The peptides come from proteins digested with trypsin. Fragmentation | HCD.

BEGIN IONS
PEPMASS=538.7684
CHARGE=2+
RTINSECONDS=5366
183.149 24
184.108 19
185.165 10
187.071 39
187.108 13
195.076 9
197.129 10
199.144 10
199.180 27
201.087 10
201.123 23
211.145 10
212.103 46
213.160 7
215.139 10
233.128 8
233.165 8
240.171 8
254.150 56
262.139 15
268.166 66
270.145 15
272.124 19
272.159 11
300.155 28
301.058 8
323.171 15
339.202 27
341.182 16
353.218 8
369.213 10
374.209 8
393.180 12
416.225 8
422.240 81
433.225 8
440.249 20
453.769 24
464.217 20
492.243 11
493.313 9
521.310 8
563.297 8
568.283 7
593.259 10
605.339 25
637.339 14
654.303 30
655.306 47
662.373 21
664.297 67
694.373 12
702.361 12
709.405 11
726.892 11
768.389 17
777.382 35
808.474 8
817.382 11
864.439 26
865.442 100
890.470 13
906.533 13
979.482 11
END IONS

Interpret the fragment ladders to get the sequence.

The precursor's neutral mass is 1075.522 Da, given m/z 538.7684 and charge 2+.

y ladder, read from the C-terminal end, beginning with water plus a proton (19.018):
y2 262.139: +243.121 = tentatively D + K, or R + S, order unknown
y3 393.180: +131.041 = M
y4 464.217: +71.037 = A
y5 593.259: +129.042 = E
y6 664.297: +71.038 = A
y7 777.382: +113.085 = L/I
y8 890.470: +113.088 = L/I
Remainder from the last y ion to MH+: 186.06 = tentatively W, or A + D, or E + G, order unknown

Here is the b series, read from the N-terminus and starting from a proton (1.007):
b? 187.071: +186.064 = tentatively W, or A + D, or E + G, order unknown
b? 300.155: +113.084 = L/I

Result: [186.064]LLAEAM[243.121], incomplete where a mass is shown. L = Leu or Ile.

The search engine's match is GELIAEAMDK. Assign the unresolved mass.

186.064: GE, 186.064 by calculation
243.121: DK, 243.122 by calculation
Whole peptide: calculated 1075.522 Da, measured 1075.522.

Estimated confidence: very strong, 99%
Identified fragments:
| m/z | ion |
|---|---|
| 187.071 | b2+ |
| 262.139 | y2+ |
| 272.159 | a3+ |
| 300.155 | b3+ |
| 393.180 | y3+ |
| 464.217 | y4+ |
| 593.259 | y5+ |
| 664.297 | y6+ |
| 777.382 | y7+ |
| 890.470 | y8+ |